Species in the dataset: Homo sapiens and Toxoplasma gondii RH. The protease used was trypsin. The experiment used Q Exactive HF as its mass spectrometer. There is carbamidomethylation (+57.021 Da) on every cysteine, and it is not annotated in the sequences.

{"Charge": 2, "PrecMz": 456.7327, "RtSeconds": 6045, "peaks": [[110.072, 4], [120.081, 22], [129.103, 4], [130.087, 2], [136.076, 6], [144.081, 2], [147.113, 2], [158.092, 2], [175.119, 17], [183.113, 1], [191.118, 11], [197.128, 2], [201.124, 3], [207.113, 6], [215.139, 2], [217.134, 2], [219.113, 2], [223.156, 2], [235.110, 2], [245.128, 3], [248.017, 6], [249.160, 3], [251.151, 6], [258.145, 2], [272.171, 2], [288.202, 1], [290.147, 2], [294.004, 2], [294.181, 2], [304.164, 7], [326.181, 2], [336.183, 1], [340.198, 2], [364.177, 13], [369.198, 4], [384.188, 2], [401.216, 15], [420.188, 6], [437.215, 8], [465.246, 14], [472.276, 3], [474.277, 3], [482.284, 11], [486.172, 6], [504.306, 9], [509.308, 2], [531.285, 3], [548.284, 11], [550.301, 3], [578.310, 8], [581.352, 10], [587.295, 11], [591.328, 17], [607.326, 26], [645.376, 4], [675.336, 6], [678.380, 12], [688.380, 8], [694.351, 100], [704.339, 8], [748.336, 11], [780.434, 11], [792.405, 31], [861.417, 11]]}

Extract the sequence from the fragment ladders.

The precursor m/z of 456.7327 at charge 2+ translates to a neutral mass of 911.451 Da.

Starting from water plus a proton (19.018), the y series reads from the C-terminus:
y1 175.119: +156.101 = R
y2 290.147: +115.028 = D
y3 437.215: +147.068 = F
y4 550.301: +113.086 = L/I
y5 607.326: +57.025 = G
y6 694.351: +87.025 = S
Remainder from the last y ion to MH+: 218.11 = a gap consistent with A + F

Result: <gap 218.11>SGLFDR, incomplete where a mass is shown. L is written for L/I.

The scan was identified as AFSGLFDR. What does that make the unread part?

218.11 Da is AF, whose residues add up to 218.106.
Whole peptide: calculated 911.450 Da, measured 911.451.

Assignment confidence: high, 99%
Matched peaks:
694.35  y6
607.33  y5
120.08  immonium F
175.12  y1
191.12  a2
437.22  y3
304.16  y5^2
420.19  y3-17
550.30  y4
258.15  internal SGL
158.09  y1-17
219.11  b2
290.15  y2